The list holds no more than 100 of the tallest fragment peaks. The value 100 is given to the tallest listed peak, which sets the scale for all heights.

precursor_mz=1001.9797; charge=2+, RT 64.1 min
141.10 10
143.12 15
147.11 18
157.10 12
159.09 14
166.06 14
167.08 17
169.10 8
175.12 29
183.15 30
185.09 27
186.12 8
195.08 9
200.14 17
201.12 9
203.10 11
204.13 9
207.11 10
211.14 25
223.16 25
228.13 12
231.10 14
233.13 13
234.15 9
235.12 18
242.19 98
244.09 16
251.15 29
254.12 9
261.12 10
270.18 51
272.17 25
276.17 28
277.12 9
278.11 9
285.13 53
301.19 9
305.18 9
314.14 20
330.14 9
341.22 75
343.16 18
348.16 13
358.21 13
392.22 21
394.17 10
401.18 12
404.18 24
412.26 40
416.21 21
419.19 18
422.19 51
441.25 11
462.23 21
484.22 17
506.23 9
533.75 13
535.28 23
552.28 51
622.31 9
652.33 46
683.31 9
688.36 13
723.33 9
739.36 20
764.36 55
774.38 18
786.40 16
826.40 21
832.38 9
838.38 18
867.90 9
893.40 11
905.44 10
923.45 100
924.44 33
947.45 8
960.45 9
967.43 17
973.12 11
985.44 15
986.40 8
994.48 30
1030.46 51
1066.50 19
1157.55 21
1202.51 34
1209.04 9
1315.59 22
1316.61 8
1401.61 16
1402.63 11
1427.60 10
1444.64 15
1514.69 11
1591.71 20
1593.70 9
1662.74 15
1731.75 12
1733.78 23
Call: (cam)-VLAAFELGDHEPDFETR
Confidence in the match: 0.90
PTMs: carbamidomethylation on the N-terminus | Intensity explained: 34% | Bond coverage: 13 of 16 | Organism: Escherichia coli | Observed mass: 2001.945 Da | Stretches of unproven order: G8-D9, P12-D13, F14-E15
Peak assignments: 157.10 b1 | 175.12 y1 | 242.19 a2 | 270.18 b2 | 276.17 y2 | 330.14 int. AFE-H2O | 341.22 b3 | 348.16 int. AFE | 412.26 b4 | 419.19 int. AAFE | 552.28 y4 | 688.36 b6 | 764.36 y6 | 893.40 y7 | 1030.46 y8 | 1202.51 y10 | 1315.59 y11 | 1427.60 y12-NH3 | 1444.64 y12 | 1591.71 y13 | 1662.74 y14 | 1733.78 y15

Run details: The sample derives from Escherichia coli. The proteins were cleaved with trypsin. Which instrument and fragmentation? Q Exactive and HCD.